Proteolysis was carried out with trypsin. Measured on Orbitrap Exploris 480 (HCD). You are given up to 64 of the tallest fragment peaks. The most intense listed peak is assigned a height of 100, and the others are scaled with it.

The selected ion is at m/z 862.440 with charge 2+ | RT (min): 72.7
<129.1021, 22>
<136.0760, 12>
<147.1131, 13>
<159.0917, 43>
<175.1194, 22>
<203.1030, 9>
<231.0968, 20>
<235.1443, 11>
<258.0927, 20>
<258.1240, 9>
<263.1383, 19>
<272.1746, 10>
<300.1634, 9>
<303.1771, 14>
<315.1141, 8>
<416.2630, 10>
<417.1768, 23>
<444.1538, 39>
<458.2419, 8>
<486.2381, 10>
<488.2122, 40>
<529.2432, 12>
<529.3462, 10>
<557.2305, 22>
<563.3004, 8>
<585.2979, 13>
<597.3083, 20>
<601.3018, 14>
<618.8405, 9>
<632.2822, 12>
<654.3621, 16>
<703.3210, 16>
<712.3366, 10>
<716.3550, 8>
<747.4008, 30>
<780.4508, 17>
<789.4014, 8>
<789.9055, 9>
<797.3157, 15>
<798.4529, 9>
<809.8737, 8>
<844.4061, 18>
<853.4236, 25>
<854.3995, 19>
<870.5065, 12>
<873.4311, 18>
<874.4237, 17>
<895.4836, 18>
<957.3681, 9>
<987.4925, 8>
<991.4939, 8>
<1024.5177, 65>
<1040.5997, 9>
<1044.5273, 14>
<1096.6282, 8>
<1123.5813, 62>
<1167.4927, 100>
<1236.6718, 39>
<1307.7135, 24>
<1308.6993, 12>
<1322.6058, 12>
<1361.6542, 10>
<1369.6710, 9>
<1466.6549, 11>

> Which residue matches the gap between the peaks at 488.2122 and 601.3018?
The spacing of 113.0896 matches leucine or isoleucine (L/I), whose residue mass is 113.0841.

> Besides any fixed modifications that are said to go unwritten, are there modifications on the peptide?
No, none.

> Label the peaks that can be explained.
* 175.1194 = y1
* 303.1771 = y2
* 416.2630 = y3
* 529.3462 = y4
* 780.4508 = y6
* 895.4836 = y7
* 1024.5177 = y8
* 1123.5813 = y9
* 1236.6718 = y10
* 618.8405 = y10^2
* 1307.7135 = y11
* 654.3621 = y11^2
* 747.4008 = y12^2
* 231.0968 = b2
* 417.1768 = b3
* 488.2122 = b4
* 601.3018 = b5
* 203.1030 = a2
* 853.4236 = p-18^2
* 258.1240 = int(WA)
* 159.0917 = immonium W

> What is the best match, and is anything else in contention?
TEWALVEDNHLIQR - confident